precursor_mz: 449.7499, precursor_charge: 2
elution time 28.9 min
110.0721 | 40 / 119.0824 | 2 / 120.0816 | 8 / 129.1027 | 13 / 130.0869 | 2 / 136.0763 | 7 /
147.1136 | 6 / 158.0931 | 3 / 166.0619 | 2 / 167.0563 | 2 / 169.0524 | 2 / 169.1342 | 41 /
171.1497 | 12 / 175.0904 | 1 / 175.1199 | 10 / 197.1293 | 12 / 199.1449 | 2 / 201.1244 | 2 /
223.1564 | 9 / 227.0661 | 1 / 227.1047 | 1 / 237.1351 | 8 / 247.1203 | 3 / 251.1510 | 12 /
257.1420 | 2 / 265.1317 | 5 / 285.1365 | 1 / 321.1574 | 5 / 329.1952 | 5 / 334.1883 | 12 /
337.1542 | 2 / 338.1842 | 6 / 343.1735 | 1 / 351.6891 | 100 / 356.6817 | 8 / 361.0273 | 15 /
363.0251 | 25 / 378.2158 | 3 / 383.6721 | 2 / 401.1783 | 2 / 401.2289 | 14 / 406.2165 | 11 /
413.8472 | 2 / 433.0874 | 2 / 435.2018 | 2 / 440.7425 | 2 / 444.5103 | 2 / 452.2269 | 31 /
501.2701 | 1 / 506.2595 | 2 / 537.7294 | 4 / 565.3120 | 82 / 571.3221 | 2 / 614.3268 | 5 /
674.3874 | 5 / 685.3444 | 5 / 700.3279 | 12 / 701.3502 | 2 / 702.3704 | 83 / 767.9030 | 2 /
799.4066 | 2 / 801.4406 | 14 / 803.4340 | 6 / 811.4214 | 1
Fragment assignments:
  175.1199 y1 +R
  338.1842 y2 +Y
  452.2269 y3 +N
  565.3120 y4 +L
  702.3704 y5 +H
  351.6891 y5^2
  801.4406 y6 +V
  197.1293 b2 +PV
  334.1883 b3 +H
  158.0931 y1-17
  321.1574 y2-17
  435.2018 y3-17
  685.3444 y5-17
  343.1735 y5-17^2
  169.1342 a2
  440.7425 p-18^2
  223.1564 int. HL-28
  237.1351 int. VH
  251.1510 int. HL
  110.0721 imm. H
  136.0763 imm. Y
Proposed peptide: PVHLNYR
Certainty: high, 99%
PTMs: none
Chemical formula: C41H63N13O10
Matched intensity: 70%
Bond coverage: 6 of 6
Precursor neutral mass: 897.485 Da

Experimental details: Sample from Homo sapiens. Frag. method: HCD.